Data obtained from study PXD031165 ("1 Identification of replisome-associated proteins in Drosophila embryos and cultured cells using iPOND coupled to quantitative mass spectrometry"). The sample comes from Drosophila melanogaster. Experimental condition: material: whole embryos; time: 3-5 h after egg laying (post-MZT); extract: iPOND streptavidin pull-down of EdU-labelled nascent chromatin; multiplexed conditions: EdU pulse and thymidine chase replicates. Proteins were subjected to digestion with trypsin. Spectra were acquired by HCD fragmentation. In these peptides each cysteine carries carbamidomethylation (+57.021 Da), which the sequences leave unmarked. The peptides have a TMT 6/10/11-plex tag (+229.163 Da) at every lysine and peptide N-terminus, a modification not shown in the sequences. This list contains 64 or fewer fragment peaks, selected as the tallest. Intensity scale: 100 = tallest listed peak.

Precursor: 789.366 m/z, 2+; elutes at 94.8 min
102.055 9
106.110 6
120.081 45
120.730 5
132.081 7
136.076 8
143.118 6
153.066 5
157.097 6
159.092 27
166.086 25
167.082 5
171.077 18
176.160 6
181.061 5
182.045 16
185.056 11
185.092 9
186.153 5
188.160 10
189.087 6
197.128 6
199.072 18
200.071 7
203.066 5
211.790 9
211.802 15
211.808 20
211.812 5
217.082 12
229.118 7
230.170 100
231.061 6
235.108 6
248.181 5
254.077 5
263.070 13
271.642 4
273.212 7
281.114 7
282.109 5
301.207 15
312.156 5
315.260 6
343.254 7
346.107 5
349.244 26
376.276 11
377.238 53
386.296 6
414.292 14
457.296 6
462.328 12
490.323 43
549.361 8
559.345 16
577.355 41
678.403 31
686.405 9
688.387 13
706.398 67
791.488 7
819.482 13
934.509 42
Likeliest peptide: FLSELDM[Oxidation]TDDF [99%]
Chemical formula: C67[13C]4H105N12[15N]O25S | Share of listed intensity explained: 65% | Protein: Replication factor C subunit 3 (RfC38, Q7KLW6) | Species: Drosophila melanogaster | Residues the ladder does not order: M7-D9
Fragment annotation: 166.09 [y1], 281.11 [y2], 377.24 [b1], 490.32 [b2], 577.36 [b3], 706.40 [b4], 819.48 [b5], 934.51 [b6], 559.35 [b3-18], 688.39 [b4-18], 349.24 [a1], 462.33 [a2], 549.36 [a3], 678.40 [a4], 791.49 [a5], 189.09 [internal SE-28], 199.07 [internal SE-18], 203.07 [internal DD-28], 217.08 [internal SE], 229.12 [internal LD], 231.06 [internal DD], 263.07 [internal DM[Oxidation]], 102.06 [immonium E], 120.08 [immonium F], 230.17 [whole tag]